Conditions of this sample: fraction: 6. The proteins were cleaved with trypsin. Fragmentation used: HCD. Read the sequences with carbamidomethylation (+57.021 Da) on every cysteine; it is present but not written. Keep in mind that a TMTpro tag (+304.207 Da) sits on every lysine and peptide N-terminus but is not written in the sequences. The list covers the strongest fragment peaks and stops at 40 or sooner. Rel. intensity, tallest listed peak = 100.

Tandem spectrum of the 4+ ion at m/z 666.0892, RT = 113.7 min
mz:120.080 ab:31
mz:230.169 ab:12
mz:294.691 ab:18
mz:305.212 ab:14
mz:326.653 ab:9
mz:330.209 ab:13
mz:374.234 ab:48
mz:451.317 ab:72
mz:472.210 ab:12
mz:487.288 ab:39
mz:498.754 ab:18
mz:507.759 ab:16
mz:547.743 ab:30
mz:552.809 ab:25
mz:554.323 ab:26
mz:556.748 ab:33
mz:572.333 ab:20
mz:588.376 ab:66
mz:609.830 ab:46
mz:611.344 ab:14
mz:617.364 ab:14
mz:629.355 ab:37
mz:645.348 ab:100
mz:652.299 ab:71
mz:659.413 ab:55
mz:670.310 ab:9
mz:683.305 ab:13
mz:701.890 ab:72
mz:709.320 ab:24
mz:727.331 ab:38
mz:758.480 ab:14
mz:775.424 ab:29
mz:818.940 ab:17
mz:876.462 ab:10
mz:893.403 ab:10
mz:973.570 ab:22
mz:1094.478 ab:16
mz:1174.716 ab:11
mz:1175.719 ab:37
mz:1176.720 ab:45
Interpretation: S(ph)PTGPSNSFLANMGGTVAHK (99%)
PTMs: phosphorylation on S1
Chemical formula: C100[13C]14H184N27[15N]4O37PS
Monoisotopic mass: 2660.3279 Da
Share of listed intensity explained: 72%
Cleavages seen: 14 of 19
Neutral mass: 2660.328 Da
Stretches of unproven order: P2-T3, P5-N7, G14-T16
What each peak is: 120.080 is Imm-F, 294.691 is y2²⁺, 305.212 is whole tag, 330.209 is y3²⁺, 451.317 is y1, 472.210 is b1, 487.288 is y7²⁺, 552.809 is y8²⁺, 572.333 is b3-H3PO4, 588.376 is y2, 609.830 is y9²⁺, 629.355 is b4-H3PO4, 645.348 is y10²⁺, 652.299 is b3-H2O, 659.413 is y3, 670.310 is b3, 701.890 is y11²⁺, 709.320 is b4-H2O, 727.331 is b4, 758.480 is y4, 775.424 is y12²⁺, 818.940 is y13²⁺, 893.403 is b6-H2O, 973.570 is y7, 1094.478 is b8-H2O